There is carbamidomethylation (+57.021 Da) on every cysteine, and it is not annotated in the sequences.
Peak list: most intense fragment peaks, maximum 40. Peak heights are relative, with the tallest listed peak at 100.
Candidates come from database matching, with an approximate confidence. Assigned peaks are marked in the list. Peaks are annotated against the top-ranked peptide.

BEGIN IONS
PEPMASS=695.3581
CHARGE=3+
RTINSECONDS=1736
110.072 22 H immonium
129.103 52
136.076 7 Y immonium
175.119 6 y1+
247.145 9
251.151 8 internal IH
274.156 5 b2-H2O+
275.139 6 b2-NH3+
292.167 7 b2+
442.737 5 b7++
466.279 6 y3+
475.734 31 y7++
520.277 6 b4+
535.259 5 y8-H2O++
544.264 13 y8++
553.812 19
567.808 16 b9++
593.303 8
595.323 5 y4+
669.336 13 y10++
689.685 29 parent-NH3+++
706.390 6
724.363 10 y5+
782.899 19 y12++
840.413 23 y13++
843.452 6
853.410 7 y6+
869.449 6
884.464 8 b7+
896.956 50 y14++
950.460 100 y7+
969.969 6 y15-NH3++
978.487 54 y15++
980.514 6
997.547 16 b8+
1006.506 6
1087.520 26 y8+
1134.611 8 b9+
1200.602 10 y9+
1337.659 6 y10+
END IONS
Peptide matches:
1) KYLDNIHLHPEEEKYR - high, 99%
Modifications: none | Calculated monoisotopic mass: 2083.0487 Da | Intensity explained: 82% | Bonds covered: 13 of 15 | Source protein: UBX domain-containing protein 6 (UBXN6, Q9BZV1) | Protein positions: 180-195 | Protein's organism: Homo sapiens | Precursor neutral mass: 2083.052 Da | Residues whose order the peaks leave open: N5-I6, K14-Y15

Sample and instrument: The sample derives from Homo sapiens. For these spectra the fragmentation method was HCD.